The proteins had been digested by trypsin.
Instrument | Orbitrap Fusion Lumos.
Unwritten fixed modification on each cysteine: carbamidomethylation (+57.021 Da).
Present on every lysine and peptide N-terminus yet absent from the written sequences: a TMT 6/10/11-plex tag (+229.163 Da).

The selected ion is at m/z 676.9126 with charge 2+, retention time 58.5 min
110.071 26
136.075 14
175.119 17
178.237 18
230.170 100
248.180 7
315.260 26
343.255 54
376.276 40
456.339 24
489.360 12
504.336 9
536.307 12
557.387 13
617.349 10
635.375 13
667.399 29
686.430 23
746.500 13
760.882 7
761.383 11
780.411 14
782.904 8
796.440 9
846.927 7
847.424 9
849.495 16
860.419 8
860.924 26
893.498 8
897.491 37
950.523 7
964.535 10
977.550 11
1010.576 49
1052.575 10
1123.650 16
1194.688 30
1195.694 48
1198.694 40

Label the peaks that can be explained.
ion	m/z
y1+ +K	376.276
y2+ +Q	504.336
y3+ +Y	667.399
y4+ +E	796.440
y5+ +T	897.491
y6+ +I	1010.576
b1+ +I	343.255
b2+ +I	456.339
b3+ +T	557.387
b4+ +E	686.430
b5+ +Y	849.495
b6+ +Q	977.550
a1+	315.260
Y immonium	136.075
intact tag	230.170

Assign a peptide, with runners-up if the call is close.
IITEYQK, probability 0.98

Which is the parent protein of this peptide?
AFP-like domain-containing protein (NANS, A0ABI7WSV0), residues 199 to 205; number of other genes with the same peptide: 1.

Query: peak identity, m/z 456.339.
m/z: 456.339 | Ion: b2+ | Description: the first 2 residues (II), charge 1+